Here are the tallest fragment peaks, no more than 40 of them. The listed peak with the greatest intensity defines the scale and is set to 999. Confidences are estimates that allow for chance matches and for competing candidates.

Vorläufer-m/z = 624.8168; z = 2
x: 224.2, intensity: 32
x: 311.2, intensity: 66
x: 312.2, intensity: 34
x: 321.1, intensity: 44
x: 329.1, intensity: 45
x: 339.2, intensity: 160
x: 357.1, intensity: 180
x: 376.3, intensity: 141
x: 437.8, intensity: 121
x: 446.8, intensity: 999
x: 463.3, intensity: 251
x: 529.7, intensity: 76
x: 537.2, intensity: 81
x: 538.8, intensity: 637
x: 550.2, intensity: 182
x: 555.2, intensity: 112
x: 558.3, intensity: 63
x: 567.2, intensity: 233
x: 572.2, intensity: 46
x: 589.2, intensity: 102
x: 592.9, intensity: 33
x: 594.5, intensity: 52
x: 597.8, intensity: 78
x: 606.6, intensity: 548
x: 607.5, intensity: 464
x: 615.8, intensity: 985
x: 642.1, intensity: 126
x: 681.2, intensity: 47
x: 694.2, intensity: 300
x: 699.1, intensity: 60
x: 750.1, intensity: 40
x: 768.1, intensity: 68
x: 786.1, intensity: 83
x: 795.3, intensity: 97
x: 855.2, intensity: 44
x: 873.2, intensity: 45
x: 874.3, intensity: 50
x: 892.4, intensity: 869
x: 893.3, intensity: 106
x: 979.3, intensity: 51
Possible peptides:
#1 DGPSPTSGSSK[TMT6plex]	confident
Modifications: a TMT 6/10/11-plex tag on K11 | Elemental formula: C48[13C]4H86N13[15N]O21 | Calculated monoisotopic mass: 1247.6196 Da | Error: -0.5 ppm | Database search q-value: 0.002 | Residues whose order the peaks leave open: none
Matched peaks: y1 at 376.3 | y2 at 463.3 | y3 at 550.2 | y5 at 694.2 | y6 at 795.3 | y7 at 892.4 | y7 2+ at 446.8 | y8 at 979.3 | y9 2+ at 538.8 | y10 2+ at 567.2 | b4 at 357.1 | b6 at 555.2 | b7 at 642.1 | b8 at 699.1 | b9 at 786.1 | b10 at 873.2 | y4-H2O at 589.2 | y7-H2O at 874.3 | y7-H2O 2+ at 437.8 | y9-H2O 2+ at 529.7 | y10-H2O 2+ at 558.3 | b4-H2O at 339.2 | b6-H2O at 537.2 | b8-H2O at 681.2 | b10-H2O at 855.2 | a4 at 329.1 | precursor-H2O 2+ at 615.8 | y7 isotope at 893.3

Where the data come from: The sample was prepared from Mus musculus. enzyme=trypsin. Fragmentation used: CID. Fragment masses are of low resolution, good to about 0.5 m/z.